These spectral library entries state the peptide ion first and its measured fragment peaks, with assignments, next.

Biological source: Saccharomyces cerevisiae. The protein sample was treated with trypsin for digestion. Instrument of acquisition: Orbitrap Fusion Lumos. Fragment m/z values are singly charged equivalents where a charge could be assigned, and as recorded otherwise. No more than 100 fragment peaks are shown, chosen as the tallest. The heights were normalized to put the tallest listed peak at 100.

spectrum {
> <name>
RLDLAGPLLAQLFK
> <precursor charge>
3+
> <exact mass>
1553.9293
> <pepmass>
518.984
1) 626.363 100 = b6
2) 719.446 48 = y6
3) 606.362 38 = y5
4) 299.062 34
5) 836.500 32 = b8
6) 832.530 22 = y7
7) 929.582 21 = y8
8) 498.304 21 = b4
9) 569.341 16 = b5
10) 625.367 13
11) 808.504 12 = a8
12) 415.037 10
13) 385.220 10 = b3
14) 598.367 7 = a6
15) 407.266 7 = y3
16) 294.181 7 = y2
17) 723.417 6 = b7
18) 183.149 6 = int PL-CO
19) 359.029 5
20) 535.325 5 = y4
21) 344.976 5
22) 281.052 5
23) 986.605 5 = y9
24) 285.174 5 = b5++
25) 268.166 4 = y4++
26) 541.347 4 = a5
27) 200.103 4 = int AQ
28) 211.144 3 = int PL
29) 426.270 3 = int LLAQ
30) 949.585 2 = b9
31) 239.095 2
32) 185.128 2 = int LA
33) 573.338 2
34) 240.171 2
35) 493.805 2 = y9++
36) 242.151 2 = int QL
37) 277.155 2 = y2-NH3
38) 1005.567 2
39) 836.409 2
40) 1148.670 2 = b11
41) 276.171 2 = b5-H2O++
42) 227.176 2 = int LL
43) 249.160 1
44) 221.084 1
45) 512.982 1 = parent-H2O+++
46) 223.064 1
47) 360.227 1 = y6++
48) 517.313 1 = y4-H2O
49) 225.043 1
50) 747.472 1
}
Confidence: high

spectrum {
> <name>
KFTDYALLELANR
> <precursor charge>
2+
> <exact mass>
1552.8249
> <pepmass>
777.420
1) 1553.833 100 = parent
2) 1278.671 86 = y11
3) 1425.740 49 = y12
4) 1062.595 43 = y9
5) 899.532 38 = y8
6) 1177.623 30 = y10
7) 828.495 25 = y7
8) 715.411 24 = y6
9) 487.252 16
10) 1535.816 14
11) 602.326 12 = y5
12) 199.180 12 = int LL-CO
13) 473.284 11 = y4
14) 1036.511 10
15) 276.171 9 = b2
16) 1328.619 8
17) 492.247 8 = b4
18) 650.316 7
19) 850.432 6
20) 227.175 6 = int LL
21) 1260.660 6 = y11-H2O
22) 231.149 6
23) 839.429 6 = b7
24) 726.349 5 = b6
25) 360.200 4 = y3
26) 1407.718 4 = y12-H2O
27) 462.198 4
28) 258.160 4 = b2-H2O
29) 491.285 4
30) 259.144 4 = b2-NH3
31) 377.220 4 = b3
32) 1435.723 3
33) 293.113 3
34) 607.314 3
35) 185.129 3 = int AL
36) 1081.557 3 = b9
37) 451.183 3 = int TDYA
38) 212.103 3
39) 261.156 2
40) 655.307 2 = b5
41) 289.163 2 = y2
42) 569.311 2
43) 1165.552 2
44) 882.507 2 = y8-NH3
45) 200.140 2
46) 299.136 2
47) 364.151 2 = int FTD
48) 243.134 2 = int LE
49) 228.135 2
50) 627.313 2 = a5
51) 281.125 2
52) 359.173 2
53) 456.225 2
54) 564.267 2
55) 499.217 2
56) 763.402 2
57) 708.332 2 = b6-H2O
58) 434.204 2
59) 197.128 2
60) 737.887 2
61) 952.515 2 = b8
62) 446.241 2
63) 1255.614 2
64) 606.307 2
65) 895.453 1
66) 456.257 1 = y4-NH3
67) 760.283 1
68) 1055.544 1
69) 1266.672 1
70) 1213.598 1
71) 1244.651 1
72) 230.114 1
73) 759.410 1
74) 183.149 1
75) 563.286 1
76) 474.234 1 = b4-H2O
77) 811.437 1 = a7
78) 1005.792 1
79) 1194.621 1
80) 1142.575 1
81) 727.904 1
82) 1354.713 1
83) 677.356 1
84) 664.313 1
85) 584.314 1 = y5-H2O
86) 1234.651 1
87) 215.139 1 = int LE-CO
88) 427.255 1 = int ALLE
89) 227.102 1
90) 380.146 1 = int TDY
91) 1357.725 1
92) 920.474 1
93) 755.797 1
94) 248.176 1 = a2
95) 1369.784 1
96) 350.136 1 = int DYA
97) 362.138 1 = int TDY-H2O
98) 398.911 1
99) 1198.621 1
100) 1322.689 1
}
Confidence: high

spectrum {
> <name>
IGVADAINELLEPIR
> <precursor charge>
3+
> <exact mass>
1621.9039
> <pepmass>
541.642
1) 627.384 100 = y5
2) 385.256 43 = y3
3) 739.329 41
4) 1153.603 39
5) 300.156 29 = int DAI
6) 514.300 25 = y4
7) 229.119 24
8) 883.457 23 = b9
9) 983.559 22 = y8
10) 740.465 22 = y6
11) 428.216 22 = int AINE
12) 357.177 20 = int INE
13) 513.308 19
14) 626.840 18
15) 183.149 17
16) 869.516 17 = y7
17) 1005.884 17
18) 527.283 16 = b6
19) 318.633 15
20) 207.213 15
21) 560.825 14
22) 199.145 13
23) 308.639 13
24) 242.151 13
25) 187.072 12 = int AD
}
Confidence: high